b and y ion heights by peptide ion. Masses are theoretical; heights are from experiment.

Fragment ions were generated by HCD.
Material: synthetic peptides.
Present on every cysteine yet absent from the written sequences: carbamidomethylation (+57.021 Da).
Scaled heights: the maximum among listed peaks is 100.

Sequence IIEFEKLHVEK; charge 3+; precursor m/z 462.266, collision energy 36
147.113; 100 = y1
227.175; 38 = b2
276.155; 72 = y2
375.224; 74 = y3
377.235; 18 = y6(2+)
512.283; 90 = y4
515.290; 45 = y8(2+)
579.811; 10 = y9(2+)
625.367; 78 = y5
636.353; 9 = y10(2+)
753.462; 62 = y6
882.504; 68 = y7
1029.573; 44 = y8
1158.615; 9 = y9

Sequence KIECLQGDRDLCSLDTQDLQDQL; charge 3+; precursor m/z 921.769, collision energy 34
132.102; 21 = y1
242.186; 12 = b2
260.160; 32 = y2
371.229; 19 = b3
375.187; 20 = y3
503.246; 12 = y4
531.260; 5 = b4
608.293; 26 = b10(2+)
644.344; 14 = b5
664.835; 26 = b11(2+)
731.357; 6 = y6
744.850; 49 = b12(2+)
772.402; 15 = b6
788.366; 40 = b13(2+)
829.424; 5 = b7
844.908; 46 = b14(2+)
902.422; 100 = b15(2+)
944.451; 35 = b8
952.946; 26 = b16(2+)
1016.975; 21 = b17(2+)
1074.488; 95 = b18(2+)
1075.490; 52 = y9
1117.024; 5 = y19(2+)
1131.031; 12 = b19(2+)
1195.060; 7 = b20(2+)

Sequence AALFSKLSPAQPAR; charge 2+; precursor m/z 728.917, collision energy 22
175.119; 6 = y1
256.166; 26 = b3
343.209; 30 = y3
403.234; 14 = b4
471.267; 4 = y4
484.288; 5 = y9(2+)
490.266; 17 = b5
527.804; 18 = y10(2+)
542.305; 2 = y5
601.338; 32 = y11(2+)
618.361; 19 = b6
639.357; 65 = y6
657.880; 26 = y12(2+)
693.399; 4 = y13(2+)
726.389; 100 = y7
731.445; 56 = b7
818.477; 38 = b8
839.473; 74 = y8
967.568; 17 = y9
986.567; 3 = b10
1054.600; 25 = y10
1114.625; 16 = b11
1201.669; 6 = y11
1282.715; 3 = b13

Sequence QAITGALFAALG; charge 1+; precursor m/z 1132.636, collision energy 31
189.123; 5 = y2
200.103; 10 = b2
313.187; 25 = b3
331.198; 8 = y4
414.235; 32 = b4
542.293; 100 = b6
655.377; 30 = b7
802.446; 18 = b8
873.483; 21 = b9
944.520; 47 = b10
1057.604; 13 = b11

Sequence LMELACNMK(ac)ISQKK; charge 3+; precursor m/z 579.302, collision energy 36
147.113; 28 = y1
245.132; 43 = b2
275.208; 39 = y2
374.174; 39 = b3
387.248; 4 = y6(2+)
403.266; 4 = y3
490.298; 100 = y4
509.789; 14 = y8(2+)
589.805; 50 = y9(2+)
603.382; 64 = y5
625.323; 50 = y10(2+)
681.865; 31 = y11(2+)
746.387; 24 = y12(2+)
773.488; 53 = y6
811.907; 11 = y13(2+)
904.528; 42 = y7
1018.571; 64 = y8
1178.602; 49 = y9
1249.639; 44 = y10
1362.723; 6 = y11